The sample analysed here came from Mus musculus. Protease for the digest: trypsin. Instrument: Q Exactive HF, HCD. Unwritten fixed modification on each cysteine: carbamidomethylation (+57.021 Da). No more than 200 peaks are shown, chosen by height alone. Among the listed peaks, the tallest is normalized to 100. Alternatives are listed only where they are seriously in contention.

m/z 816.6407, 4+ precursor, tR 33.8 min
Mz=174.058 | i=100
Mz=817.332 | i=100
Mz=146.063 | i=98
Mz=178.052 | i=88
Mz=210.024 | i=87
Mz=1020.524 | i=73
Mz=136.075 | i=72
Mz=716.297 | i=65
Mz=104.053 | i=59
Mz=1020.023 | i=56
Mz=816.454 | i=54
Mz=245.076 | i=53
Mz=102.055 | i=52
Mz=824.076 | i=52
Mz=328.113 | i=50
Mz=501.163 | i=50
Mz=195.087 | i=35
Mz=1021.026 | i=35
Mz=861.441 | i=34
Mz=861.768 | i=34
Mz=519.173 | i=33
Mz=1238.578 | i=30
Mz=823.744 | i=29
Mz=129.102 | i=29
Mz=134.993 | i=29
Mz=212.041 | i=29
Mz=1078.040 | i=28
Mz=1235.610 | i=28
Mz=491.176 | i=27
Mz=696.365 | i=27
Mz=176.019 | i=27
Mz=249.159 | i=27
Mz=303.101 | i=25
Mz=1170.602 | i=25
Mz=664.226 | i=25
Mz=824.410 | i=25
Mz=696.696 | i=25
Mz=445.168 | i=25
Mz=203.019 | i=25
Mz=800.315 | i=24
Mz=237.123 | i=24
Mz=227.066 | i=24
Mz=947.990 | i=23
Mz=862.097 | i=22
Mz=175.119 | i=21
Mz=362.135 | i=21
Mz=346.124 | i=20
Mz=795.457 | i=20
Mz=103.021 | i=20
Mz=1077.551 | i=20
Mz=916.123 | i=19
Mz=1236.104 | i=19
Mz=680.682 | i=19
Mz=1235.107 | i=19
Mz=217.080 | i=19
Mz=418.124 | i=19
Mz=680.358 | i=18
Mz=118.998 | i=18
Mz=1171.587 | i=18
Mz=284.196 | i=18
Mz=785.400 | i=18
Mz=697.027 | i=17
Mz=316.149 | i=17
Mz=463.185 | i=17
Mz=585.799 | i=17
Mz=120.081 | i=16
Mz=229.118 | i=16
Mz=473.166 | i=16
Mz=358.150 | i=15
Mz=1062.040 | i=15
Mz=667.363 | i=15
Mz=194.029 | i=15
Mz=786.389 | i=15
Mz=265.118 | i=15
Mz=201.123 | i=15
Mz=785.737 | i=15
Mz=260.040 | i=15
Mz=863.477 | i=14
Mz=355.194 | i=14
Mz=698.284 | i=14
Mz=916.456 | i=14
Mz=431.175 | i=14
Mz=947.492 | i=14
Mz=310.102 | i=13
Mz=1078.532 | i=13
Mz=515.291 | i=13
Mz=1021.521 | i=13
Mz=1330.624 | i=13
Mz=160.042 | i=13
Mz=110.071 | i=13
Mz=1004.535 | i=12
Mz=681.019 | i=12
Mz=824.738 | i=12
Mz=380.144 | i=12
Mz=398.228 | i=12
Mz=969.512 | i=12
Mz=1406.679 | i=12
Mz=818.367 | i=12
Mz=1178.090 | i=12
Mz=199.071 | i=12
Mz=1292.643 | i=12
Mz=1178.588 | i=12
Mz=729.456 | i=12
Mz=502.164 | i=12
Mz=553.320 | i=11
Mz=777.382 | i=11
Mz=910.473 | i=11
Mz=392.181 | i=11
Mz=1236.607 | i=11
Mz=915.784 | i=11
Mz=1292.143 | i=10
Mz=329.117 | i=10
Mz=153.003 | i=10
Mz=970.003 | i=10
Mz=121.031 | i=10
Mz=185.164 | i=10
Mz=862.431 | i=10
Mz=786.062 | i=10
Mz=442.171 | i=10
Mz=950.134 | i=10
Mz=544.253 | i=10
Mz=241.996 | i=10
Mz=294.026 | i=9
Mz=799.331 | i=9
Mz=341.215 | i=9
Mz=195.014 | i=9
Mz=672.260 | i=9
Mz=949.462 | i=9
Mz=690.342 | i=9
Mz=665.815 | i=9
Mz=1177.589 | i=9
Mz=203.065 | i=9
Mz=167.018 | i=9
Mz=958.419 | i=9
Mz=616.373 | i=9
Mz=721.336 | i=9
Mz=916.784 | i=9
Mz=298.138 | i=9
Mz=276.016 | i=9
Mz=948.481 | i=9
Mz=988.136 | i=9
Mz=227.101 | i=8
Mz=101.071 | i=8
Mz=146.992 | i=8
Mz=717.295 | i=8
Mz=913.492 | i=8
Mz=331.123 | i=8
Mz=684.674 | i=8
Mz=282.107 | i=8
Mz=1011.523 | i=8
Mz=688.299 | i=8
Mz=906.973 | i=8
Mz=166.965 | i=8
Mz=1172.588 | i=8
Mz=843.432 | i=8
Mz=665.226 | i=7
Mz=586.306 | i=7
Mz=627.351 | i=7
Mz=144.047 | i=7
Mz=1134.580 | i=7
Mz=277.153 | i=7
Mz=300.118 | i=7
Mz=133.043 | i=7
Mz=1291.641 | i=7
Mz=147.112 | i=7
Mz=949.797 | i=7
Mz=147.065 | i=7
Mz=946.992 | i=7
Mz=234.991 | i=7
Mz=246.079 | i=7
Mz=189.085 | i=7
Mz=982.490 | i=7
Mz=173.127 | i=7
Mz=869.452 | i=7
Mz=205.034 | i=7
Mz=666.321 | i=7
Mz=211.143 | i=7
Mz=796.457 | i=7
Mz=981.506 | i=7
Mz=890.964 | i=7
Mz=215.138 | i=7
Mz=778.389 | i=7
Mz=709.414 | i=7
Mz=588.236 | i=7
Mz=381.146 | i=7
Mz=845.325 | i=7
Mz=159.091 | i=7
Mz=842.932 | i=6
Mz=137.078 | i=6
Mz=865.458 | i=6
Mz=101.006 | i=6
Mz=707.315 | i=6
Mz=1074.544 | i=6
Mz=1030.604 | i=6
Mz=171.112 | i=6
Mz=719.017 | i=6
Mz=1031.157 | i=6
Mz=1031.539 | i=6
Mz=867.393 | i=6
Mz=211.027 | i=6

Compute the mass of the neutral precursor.
The expression (m/z − 1.00728) × 4 evaluates to 3262.534 Da.

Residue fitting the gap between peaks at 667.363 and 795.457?
Here the gap is 128.094, a match for lysine (K) with its residue mass of 128.095.

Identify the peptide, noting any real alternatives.
[+42.0106]-MEDTYIDSLDPEKLLQCPYDKNHQIR - high, 99%

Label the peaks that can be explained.
101.071 [imm Q], 102.055 [imm E], 104.053 [imm M], 110.071 [imm H], 133.043 [imm C(cam)], 136.075 [imm Y], 137.078 [imm Y iso1], 146.063 [a1], 147.065 [a1 iso1], 174.058 [b1], 175.119 [y1], 298.138 [internal IDS-H2O], 303.101 [b2], 316.149 [internal IDS], 328.113 [internal EDT-H2O], 329.117 [internal EDT-H2O iso1], 346.124 [internal EDT], 355.194 [internal PEK], 362.135 [internal DTY-H2O], 380.144 [internal DTY], 381.146 [internal DTY iso1], 392.181 [internal YID], 398.228 [y6²⁺], 418.124 [b3], 431.175 [internal DSLD], 491.176 [a4], 501.163 [b4-H2O], 502.164 [b4-H2O iso1], 519.173 [b4], 553.320 [y4], 585.799 [y9²⁺], 586.306 [y9²⁺ iso1], 664.226 [b5-H2O], 665.226 [b5-H2O iso1], 665.815 [y10²⁺], 666.321 [y10²⁺ iso1], 667.363 [y5], 680.358 [y16³⁺], 721.336 [y11-NH3²⁺], 777.382 [y12-H2O²⁺], 785.400 [y19³⁺], 785.737 [y19³⁺ iso1], 795.457 [y6], 796.457 [y6 iso1], 823.744 [y20³⁺], 824.076 [y20³⁺ iso1], 824.410 [y20³⁺ iso2], 824.738 [y20³⁺ iso3], 842.932 [y13²⁺], 843.432 [y13²⁺ iso1], 861.441 [y21³⁺], 861.768 [y21³⁺ iso1], 862.097 [y21³⁺ iso2], 862.431 [y21³⁺ iso3], 906.973 [y14²⁺], 910.473 [y7], 915.784 [y22³⁺], 916.123 [y22³⁺ iso1], 916.456 [y22³⁺ iso2], 916.784 [y22³⁺ iso3], 949.462 [y23³⁺], 949.797 [y23³⁺ iso1], 950.134 [y23³⁺ iso2], 1011.523 [y16-NH3²⁺], 1020.023 [y16²⁺], 1020.524 [y16²⁺ iso1], 1021.026 [y16²⁺ iso2], 1021.521 [y16²⁺ iso3], 1077.551 [y17²⁺], 1170.602 [y9], 1177.589 [y19²⁺], 1178.090 [y19²⁺ iso1], 1178.588 [y19²⁺ iso2], 1235.107 [y20²⁺], 1235.610 [y20²⁺ iso1], 1236.104 [y20²⁺ iso2], 1236.607 [y20²⁺ iso3], 1291.641 [y21²⁺], 1292.143 [y21²⁺ iso1], 1292.643 [y21²⁺ iso2], 1330.624 [y10]

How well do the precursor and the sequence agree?
A theoretical m/z of 816.6391 puts the error at +1.9 ppm.

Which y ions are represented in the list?
y1, y4, y5, y6, y7, y9, y10, y13, y14, y16, y17, y19, y20, y21, y22 and y23.

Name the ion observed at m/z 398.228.
m/z 398.228 is labelled y6²⁺, which refers to the last 6 residues (KNHQIR), charge 2+.